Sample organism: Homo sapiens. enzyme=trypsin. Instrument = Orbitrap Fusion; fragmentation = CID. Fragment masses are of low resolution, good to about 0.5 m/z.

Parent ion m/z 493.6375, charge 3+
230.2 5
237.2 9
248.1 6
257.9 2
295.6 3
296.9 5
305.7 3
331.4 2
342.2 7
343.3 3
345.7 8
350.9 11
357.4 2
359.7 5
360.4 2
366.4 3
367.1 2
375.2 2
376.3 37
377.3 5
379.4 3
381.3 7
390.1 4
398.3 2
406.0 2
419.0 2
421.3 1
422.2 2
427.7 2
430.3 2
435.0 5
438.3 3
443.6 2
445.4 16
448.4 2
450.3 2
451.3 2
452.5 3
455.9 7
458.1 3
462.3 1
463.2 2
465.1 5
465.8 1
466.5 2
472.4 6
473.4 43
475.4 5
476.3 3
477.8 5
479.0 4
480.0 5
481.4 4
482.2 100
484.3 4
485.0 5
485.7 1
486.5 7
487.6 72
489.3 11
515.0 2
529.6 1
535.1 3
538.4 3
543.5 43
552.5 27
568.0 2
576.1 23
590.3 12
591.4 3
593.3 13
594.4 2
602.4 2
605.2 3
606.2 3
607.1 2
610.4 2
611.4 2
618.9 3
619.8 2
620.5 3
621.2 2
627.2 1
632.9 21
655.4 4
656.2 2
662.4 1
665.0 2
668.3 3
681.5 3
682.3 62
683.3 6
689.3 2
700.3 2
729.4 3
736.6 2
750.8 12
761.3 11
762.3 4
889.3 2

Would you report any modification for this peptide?
Yes. The peptide carries the following: a TMT 6/10/11-plex tag on the N-terminus and a TMT 6/10/11-plex tag on K9.

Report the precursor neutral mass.
First m/z − 1.00728, then × 3: 1477.891 Da.

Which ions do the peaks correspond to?
y1 = 376.3 | y2 = 489.3 | y3 = 590.3 | y4^2+ = 359.7 | b3 = 593.3 | b5 = 761.3 | b6^2+ = 445.4 | b8^2+ = 552.5 | y4-H2O^2+ = 350.9 | b8-H2O^2+ = 543.5 | parent-H2O^3+ = 487.6 | y1 13C = 377.3 | y3 13C = 591.4 | b3 13C = 594.4 | b5 13C = 762.3

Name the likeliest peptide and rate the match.
(tmt)-LSYPAQTLK(tmt) (high, 99%)

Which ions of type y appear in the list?
y1, y2, y3 and y4.

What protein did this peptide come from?
Major facilitator superfamily domain-containing protein 10 (MFSD10, Q14728), residues 445 to 453.

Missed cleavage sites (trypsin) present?
No.